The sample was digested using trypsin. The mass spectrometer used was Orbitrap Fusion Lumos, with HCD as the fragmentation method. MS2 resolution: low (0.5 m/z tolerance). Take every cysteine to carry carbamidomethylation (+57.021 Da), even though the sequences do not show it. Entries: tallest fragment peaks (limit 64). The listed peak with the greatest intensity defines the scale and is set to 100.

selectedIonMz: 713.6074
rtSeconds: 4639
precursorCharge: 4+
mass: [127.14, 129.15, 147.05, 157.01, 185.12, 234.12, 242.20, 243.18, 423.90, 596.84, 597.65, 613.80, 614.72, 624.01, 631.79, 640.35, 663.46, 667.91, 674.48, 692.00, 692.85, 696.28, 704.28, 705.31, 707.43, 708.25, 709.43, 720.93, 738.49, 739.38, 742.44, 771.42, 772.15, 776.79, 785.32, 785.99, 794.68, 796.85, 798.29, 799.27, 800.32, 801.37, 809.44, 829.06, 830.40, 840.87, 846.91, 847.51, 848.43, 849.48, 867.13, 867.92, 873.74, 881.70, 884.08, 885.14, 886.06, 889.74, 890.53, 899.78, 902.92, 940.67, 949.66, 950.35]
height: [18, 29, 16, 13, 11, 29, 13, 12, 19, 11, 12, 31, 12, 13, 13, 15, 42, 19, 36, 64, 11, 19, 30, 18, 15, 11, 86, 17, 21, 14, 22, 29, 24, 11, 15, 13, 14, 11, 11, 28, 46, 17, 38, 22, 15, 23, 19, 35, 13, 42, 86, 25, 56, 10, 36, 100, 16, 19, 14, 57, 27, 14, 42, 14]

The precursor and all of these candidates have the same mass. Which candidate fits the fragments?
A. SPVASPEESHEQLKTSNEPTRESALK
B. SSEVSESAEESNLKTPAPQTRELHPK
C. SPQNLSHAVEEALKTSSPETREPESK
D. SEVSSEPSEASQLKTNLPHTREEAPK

Pick C, SPQNLSHAVEEALKTSSPETREPESK.

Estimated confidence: 99%
Ion assignments: 129.15 -> y(1)-H2O, 147.05 -> y(1), 185.12 -> b(2), 234.12 -> y(2), 423.90 -> y(7)^2, 596.84 -> b(11)^2, 674.48 -> y(12)^2, 709.43 -> prec-H2O^4, 738.49 -> y(13)^2, 809.44 -> y(22)^3, 830.40 -> y(15)^2, 846.91 -> b(16)^2, 873.74 -> b(24)^3